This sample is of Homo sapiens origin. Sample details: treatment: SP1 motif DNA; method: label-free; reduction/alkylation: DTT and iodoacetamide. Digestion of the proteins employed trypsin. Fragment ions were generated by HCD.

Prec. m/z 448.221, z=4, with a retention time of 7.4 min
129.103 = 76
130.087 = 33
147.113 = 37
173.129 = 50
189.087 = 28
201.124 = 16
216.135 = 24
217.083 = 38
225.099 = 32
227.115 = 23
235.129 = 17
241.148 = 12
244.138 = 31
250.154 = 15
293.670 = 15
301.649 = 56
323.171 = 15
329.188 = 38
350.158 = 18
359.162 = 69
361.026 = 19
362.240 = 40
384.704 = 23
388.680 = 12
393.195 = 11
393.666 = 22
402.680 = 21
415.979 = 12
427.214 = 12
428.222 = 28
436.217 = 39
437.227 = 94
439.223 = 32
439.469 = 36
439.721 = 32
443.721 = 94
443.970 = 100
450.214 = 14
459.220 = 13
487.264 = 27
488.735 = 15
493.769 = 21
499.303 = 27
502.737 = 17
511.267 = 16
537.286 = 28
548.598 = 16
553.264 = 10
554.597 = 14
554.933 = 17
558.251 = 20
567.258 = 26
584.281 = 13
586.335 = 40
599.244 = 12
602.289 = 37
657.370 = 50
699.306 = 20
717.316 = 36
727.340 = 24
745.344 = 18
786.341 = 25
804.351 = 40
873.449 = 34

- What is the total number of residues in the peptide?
  The peptide is 16 residues long.

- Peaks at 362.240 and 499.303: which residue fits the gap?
  The peaks are 137.063 apart, matching histidine (H) with residue mass 137.059.

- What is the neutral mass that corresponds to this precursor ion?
  1788.855 Da [(m/z − 1.00728) × 4].

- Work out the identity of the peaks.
  129.103 = y1-H2O; 130.087 = y1-NH3; 147.113 = y1; 173.129 = int(SL-CO); 189.087 = int(SE-CO); 201.124 = int(SL); 216.135 = int(SK); 217.083 = int(SE); 225.099 = int(SH); 227.115 = b2-NH3; 235.129 = b4-H2O^2; 241.148 = y4-H2O^2; 244.138 = b2; 250.154 = y4^2; 293.670 = y5^2; 301.649 = b5^2; 329.188 = y6^2; 350.158 = b6-H2O^2; 359.162 = b6^2; 362.240 = y3; 384.704 = y7-H2O^2; 402.680 = b7^2; 428.222 = y8-H2O^2; 437.227 = y8^2; 443.721 = p-H2O^4; 443.970 = p-NH3^4; 450.214 = b8-H2O^2; 459.220 = b8^2; 487.264 = b4; 493.769 = y9^2; 499.303 = y4; 502.737 = b9^2; 537.286 = y10^2; 548.598 = b15^3; 558.251 = b10-H2O^2; 567.258 = b10^2; 584.281 = b5-H2O; 586.335 = y5; 602.289 = b5; 657.370 = y6; 699.306 = b6-H2O; 717.316 = b6; 786.341 = b7-H2O; 804.351 = b7; 873.449 = y8

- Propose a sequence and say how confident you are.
  - SRKDDDSLSEASHSKK [0.90]

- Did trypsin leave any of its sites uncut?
  Count: 3. Location: after R2, K3 and K15.

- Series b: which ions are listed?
  b2, b4, b5, b6, b7, b8, b9, b10 and b15.

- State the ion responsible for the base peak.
  The signal at m/z 443.970 corresponds to p-NH3^4, namely the whole peptide after loss of ammonia.